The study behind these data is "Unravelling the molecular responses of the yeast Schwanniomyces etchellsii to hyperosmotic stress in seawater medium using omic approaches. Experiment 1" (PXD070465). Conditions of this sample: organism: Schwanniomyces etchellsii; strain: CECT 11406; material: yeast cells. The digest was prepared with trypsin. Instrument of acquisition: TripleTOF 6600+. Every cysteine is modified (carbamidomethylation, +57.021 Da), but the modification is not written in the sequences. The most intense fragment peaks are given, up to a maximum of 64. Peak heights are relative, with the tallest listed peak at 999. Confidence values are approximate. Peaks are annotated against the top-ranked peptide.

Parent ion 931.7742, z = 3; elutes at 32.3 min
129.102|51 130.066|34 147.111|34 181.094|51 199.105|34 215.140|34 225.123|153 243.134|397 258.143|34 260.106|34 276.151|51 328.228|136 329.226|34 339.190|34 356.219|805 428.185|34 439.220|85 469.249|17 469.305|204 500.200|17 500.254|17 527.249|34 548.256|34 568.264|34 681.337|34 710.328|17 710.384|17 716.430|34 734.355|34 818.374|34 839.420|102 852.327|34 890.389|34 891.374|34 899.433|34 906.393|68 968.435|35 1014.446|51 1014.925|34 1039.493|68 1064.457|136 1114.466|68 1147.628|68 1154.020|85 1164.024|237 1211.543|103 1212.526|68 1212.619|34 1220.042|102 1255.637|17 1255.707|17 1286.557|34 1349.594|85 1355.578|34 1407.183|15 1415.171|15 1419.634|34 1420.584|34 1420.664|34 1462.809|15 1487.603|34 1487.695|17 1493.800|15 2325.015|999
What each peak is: 147.111 is y1 +K, 276.151 is y2 +E, 439.220 is y3 +Y, 568.264 is y4 +E, 681.337 is y5 +L, 839.420 is y7 +GT, 1039.493 is y9 +AE, 1211.543 is y11 +GD, 1419.634 is y13 +AH, 710.328 is y13^2, 818.374 is y15^2 +TD, 1014.446 is y18^2 +NDY, 1114.466 is y20^2 +TV, 2325.015 is y21 +P, 243.134 is b2 +[Acetyl]-SL, 356.219 is b3 +L, 469.305 is b4 +I, 129.102 is y1-H2O, 258.143 is y2-H2O, 130.066 is y2-NH3^2, 891.374 is y16-NH3^2, 1154.020 is y21-H2O^2, 225.123 is b2-H2O, 215.140 is a2, 328.228 is a3, 527.249 is internal PTVND
Best hit: [Acetyl]-SLLIPTVNDYTDAHGDAEGTLEYEK [almost certain, 99%]
Mods: acetylation on the N-terminus; Monoisotopic mass: 2792.3028 Da; Intensity explained: 69%; Cleavages seen: 15 of 24; Observed mass: 2792.301 Da; Order not shown by the fragments: S1-L2, T6-V7, N8-Y10, T11-D12, A13-H14, G15-D16, A17-E18, G19-T20